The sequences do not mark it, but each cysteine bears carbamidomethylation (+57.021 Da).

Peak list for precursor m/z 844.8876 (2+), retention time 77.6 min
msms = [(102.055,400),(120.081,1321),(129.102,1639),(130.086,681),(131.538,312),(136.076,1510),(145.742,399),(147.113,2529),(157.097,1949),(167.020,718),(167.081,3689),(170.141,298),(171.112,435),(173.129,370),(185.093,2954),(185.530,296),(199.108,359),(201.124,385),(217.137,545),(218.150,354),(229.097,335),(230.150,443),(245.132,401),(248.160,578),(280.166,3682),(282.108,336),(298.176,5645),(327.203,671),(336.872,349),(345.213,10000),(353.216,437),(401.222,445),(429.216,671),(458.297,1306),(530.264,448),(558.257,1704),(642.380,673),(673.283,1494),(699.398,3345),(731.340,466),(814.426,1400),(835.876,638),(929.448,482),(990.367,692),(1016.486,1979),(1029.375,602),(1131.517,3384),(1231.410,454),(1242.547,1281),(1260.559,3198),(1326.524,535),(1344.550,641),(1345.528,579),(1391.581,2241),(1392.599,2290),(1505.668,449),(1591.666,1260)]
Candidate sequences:
- PSLMEDSDDGPSLPTK [99%]
PTMs: none; Elemental formula: C70H113N17O29S; Monoisotopic mass: 1687.7611 Da; Precursor error: -0.3 ppm; Backbone bonds with an ion: 13 of 15; Taxon: Homo sapiens
Peak identities:
102.055	imm(E)
129.102	y1-18
130.086	y1-17
147.113	y1
157.097	a2
167.081	b2-18
171.112	internal-PT-28
173.129	internal-SL-28
185.093	b2
199.108	internal-PT
201.124	internal-SL
217.137	internal-LM-28
230.150	y2-18
245.132	internal-LM
248.160	y2
280.166	b3-18
298.176	b3
327.203	y3-18
345.213	y3
401.222	a4
429.216	b4
458.297	y4
530.264	a5
558.257	b5
642.380	y6
673.283	b6
699.398	y7
814.426	y8
835.876	precursor-18^2
929.448	y9
990.367	b9
1016.486	y10
1029.375	b10-18
1131.517	y11
1242.547	y12-18
1260.559	y12
1344.550	b13
1391.581	y13

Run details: The sample under study is from Homo sapiens. Sample details: method: Q Exactive, LC-MS/MS. Ions fragmented via HCD.